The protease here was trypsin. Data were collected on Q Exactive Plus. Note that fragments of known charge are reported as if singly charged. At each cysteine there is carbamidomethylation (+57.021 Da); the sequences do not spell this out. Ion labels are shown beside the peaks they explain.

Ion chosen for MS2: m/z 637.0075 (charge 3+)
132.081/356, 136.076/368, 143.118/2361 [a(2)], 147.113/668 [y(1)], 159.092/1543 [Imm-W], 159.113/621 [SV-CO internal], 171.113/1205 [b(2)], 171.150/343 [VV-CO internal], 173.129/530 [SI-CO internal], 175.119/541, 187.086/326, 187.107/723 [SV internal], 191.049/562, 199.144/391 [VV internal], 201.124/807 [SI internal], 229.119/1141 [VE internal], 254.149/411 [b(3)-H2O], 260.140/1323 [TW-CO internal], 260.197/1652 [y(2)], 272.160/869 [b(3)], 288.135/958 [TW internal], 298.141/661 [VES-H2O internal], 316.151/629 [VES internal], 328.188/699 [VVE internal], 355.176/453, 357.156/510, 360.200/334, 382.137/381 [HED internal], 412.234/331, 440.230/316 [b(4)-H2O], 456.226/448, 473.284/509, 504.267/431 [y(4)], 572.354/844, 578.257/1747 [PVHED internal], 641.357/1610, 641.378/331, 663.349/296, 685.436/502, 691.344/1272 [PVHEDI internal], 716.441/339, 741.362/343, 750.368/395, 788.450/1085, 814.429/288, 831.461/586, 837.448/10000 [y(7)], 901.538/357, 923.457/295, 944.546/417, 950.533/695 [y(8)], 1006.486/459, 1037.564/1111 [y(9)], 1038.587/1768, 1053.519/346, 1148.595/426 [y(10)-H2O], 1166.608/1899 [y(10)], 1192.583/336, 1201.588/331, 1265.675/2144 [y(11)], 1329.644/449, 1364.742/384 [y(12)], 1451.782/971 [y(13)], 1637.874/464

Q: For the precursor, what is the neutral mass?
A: Mass (neutral) 1908.001 Da, computed as (m/z − 1.00728) × 3.

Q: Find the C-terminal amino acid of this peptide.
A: The residue is lysine (K).

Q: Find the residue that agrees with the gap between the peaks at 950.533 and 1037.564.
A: They sit 87.031 apart, and that matches serine (S) (residue mass 87.032).

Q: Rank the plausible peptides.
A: {"GLTWSVVESIPVHEDIK": "99%"}

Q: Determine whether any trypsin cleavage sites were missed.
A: No missed cleavages.